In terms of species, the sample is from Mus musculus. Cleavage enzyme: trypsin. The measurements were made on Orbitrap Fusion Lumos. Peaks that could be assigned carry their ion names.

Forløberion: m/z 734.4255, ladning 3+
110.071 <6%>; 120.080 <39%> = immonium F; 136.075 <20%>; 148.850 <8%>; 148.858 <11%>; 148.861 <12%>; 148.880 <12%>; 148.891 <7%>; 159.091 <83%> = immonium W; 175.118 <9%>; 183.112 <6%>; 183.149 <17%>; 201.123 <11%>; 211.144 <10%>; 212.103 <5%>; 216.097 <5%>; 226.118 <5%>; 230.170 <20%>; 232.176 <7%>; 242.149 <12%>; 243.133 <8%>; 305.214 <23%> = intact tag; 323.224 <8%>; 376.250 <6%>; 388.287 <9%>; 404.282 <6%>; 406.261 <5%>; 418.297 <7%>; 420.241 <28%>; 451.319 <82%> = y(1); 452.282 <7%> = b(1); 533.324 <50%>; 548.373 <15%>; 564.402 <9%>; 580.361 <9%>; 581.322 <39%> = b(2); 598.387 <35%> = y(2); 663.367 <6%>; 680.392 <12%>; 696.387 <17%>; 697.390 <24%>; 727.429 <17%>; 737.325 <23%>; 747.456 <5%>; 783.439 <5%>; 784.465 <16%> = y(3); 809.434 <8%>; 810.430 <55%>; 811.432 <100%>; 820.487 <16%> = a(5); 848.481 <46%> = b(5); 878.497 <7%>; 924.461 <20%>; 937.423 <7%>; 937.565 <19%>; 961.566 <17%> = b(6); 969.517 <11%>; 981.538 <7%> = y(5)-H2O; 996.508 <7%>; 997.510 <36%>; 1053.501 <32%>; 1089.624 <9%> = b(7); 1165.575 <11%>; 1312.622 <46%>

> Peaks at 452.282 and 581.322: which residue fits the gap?
The match is glutamate (E): gap 129.040, residue mass 129.043.

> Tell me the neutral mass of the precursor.
Multiplying (m/z − 1.00728) by 3 gives a neutral mass of 2200.255 Da.

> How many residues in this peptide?
13 residues long.

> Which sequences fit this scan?
[TMTpro]-FEPGILQLSQWFK[TMTpro], 99%